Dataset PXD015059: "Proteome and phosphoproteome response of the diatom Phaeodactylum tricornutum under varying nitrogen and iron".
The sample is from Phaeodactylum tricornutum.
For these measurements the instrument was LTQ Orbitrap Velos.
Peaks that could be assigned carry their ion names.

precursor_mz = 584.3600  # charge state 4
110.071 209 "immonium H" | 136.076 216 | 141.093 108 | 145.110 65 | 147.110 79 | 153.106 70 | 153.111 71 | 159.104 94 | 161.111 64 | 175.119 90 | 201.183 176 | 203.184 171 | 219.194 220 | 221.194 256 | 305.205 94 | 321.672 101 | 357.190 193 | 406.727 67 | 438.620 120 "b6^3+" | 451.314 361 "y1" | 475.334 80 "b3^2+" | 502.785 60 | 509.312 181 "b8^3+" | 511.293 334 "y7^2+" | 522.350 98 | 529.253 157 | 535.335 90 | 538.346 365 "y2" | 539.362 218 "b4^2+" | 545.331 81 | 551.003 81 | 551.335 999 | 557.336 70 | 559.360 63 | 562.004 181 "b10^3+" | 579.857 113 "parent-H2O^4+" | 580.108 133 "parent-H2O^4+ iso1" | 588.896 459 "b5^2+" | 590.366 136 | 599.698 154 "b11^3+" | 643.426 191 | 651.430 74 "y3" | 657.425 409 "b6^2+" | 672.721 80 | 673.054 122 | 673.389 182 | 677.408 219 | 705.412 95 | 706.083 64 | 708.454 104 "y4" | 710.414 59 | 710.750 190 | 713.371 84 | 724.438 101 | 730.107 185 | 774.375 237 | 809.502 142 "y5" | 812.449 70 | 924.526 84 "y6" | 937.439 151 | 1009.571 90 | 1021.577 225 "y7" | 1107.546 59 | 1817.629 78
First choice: [iTRAQ8plex]-VLK[iTRAQ8plex]QVHPDTGISK[iTRAQ8plex] (99%)
Formula: C84[13C]21H180N27[15N]3O28 | Precursor error: -3.9 ppm | Intensity explained: 39% | Neutral mass: 2333.411 Da | Residues the ladder does not order: V1-K3